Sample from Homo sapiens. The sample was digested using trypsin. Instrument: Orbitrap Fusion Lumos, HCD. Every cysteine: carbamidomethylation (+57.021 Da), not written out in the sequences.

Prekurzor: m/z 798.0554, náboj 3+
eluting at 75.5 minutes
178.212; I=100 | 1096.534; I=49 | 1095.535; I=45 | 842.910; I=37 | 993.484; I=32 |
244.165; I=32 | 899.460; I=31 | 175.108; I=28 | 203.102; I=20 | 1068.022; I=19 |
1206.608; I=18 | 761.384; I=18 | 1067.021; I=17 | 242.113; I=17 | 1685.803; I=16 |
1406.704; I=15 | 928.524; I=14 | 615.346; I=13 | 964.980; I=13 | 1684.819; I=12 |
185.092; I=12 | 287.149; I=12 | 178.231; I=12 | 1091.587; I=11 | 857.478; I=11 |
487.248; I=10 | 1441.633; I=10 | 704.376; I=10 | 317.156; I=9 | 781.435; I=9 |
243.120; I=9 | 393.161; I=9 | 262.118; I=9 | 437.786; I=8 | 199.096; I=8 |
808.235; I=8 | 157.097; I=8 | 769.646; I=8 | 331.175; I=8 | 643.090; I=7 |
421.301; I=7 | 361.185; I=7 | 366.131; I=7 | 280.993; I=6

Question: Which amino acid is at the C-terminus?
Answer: It is lysine (K).

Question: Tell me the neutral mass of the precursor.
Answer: Result 2391.144 Da; calc: (m/z − 1.00728) × 3.

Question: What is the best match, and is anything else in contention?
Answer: TTGFGMIYDSLDYAK(gg)KNEPK, probability 95%

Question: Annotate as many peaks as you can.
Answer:
ion	m/z
a2	175.108
b2-H2O	185.092
b2	203.102
b3-H2O	242.113
y2	244.165
int GFG	262.118
int YDS	366.131
int GFGM	393.161
y4	487.248
y5	615.346
y12 2+	761.384
y13 2+	842.910
y6	857.478
y14 2+	899.460
y7	928.524
y15 2+	964.980
y16 2+	993.484
y17 2+	1067.021
y8	1091.587
y18 2+	1095.535
y9	1206.608
y11	1406.704
y13	1684.819

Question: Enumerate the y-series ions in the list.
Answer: y2, y4, y5, y6, y7, y8, y9, y11, y12, y13, y14, y15, y16, y17 and y18.

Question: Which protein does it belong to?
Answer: Small ribosomal subunit protein eS24 (RPS24, P62847), residues 69 to 88.

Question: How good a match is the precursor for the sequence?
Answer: The deviation from the calculated m/z of 798.0545 is +1.1 ppm.